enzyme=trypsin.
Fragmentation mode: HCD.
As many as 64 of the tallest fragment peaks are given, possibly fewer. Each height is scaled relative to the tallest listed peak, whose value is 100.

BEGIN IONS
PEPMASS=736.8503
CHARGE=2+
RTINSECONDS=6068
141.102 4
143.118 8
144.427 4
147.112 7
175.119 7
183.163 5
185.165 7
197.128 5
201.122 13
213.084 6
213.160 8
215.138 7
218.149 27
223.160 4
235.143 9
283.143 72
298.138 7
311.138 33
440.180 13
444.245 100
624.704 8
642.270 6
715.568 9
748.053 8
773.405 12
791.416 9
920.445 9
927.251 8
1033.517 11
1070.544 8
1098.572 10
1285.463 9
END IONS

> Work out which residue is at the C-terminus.
The residue is lysine (K).

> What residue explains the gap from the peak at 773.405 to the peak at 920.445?
Delta = 147.040; match: methionine (M) with oxidation (residue mass 147.035).

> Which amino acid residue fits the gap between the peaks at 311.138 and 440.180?
The difference is 129.042, which corresponds to glutamate (E), residue mass 129.043.

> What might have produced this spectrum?
FYEIM[Oxidation]DTIPEAK, confident, 99%

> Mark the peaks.
- y4, 444.245
- a2, 283.143
- b2, 311.138
- y2, 218.149
- y2-NH3, 201.122
- b3, 440.180
- y7, 773.405
- y9, 1033.517
- y8, 920.445
- y1, 147.112
- PEA internal, 298.138
- TI internal, 215.138
- TI-H2O internal, 197.128

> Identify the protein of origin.
Putative globin (Bd2638, Q6MJX8, Bdellovibrio bacteriovorus), residues 24 to 35.

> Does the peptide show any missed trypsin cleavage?
No missed sites.